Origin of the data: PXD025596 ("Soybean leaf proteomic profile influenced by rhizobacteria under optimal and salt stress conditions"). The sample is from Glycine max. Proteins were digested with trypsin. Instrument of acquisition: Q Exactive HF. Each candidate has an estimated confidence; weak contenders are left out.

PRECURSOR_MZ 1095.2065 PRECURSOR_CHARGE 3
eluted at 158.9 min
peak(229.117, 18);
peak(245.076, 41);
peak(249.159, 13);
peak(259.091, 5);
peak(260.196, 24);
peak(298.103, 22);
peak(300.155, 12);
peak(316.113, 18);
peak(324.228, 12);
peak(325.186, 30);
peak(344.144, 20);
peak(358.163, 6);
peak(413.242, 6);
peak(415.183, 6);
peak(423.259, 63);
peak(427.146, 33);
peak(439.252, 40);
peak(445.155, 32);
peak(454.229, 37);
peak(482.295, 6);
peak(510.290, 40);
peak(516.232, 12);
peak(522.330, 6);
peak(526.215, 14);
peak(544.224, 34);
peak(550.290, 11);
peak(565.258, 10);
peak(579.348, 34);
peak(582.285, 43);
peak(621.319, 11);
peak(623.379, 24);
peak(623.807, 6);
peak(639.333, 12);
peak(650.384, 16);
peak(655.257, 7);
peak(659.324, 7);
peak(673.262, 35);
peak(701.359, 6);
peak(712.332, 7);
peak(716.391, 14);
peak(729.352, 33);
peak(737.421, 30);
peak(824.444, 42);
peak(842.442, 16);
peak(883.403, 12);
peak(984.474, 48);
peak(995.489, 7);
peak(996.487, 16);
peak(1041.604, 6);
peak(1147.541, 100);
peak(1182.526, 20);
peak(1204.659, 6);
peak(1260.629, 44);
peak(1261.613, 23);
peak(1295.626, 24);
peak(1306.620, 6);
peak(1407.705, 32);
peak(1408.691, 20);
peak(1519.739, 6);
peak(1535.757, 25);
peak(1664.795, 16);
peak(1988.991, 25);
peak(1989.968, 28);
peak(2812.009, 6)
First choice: EADEVEPILDALPNLEQFIYC(+57.02)SSAGVYLK (prob. 99%)
Calculated mass: 3282.6006 Da; Matched intensity: 81%; Cleavages seen: 20 of 28; Observed mass: 3282.598 Da
Fragment ions: internal EV at 229.117 | internal DE at 245.076 | y2 at 260.196 | b3-H2O at 298.103 | internal LDA at 300.155 | b3 at 316.113 | internal PIL at 324.228 | internal LPN at 325.186 | internal DEV at 344.144 | internal ILDA at 413.242 | internal ADEV at 415.183 | y3 at 423.259 | b4-H2O at 427.146 | internal VEPI at 439.252 | b4 at 445.155 | internal PNLE at 454.229 | internal PILDA at 510.290 | a5 at 516.232 | y4 at 522.330 | b5-H2O at 526.215 | b5 at 544.224 | y5 at 579.348 | internal PNLEQ at 582.285 | internal PILDAL at 623.379 | y6 at 650.384 | b6-H2O at 655.257 | b6 at 673.262 | internal PNLEQF at 729.352 | y7 at 737.421 | y8 at 824.444 | b8 at 883.403 | y9 at 984.474 | b9 at 996.487 | y10 at 1147.541 | y11 at 1260.629 | b12 at 1295.626 | y12 at 1407.705 | y13 at 1535.757 | y14 at 1664.795 | y17 at 1988.991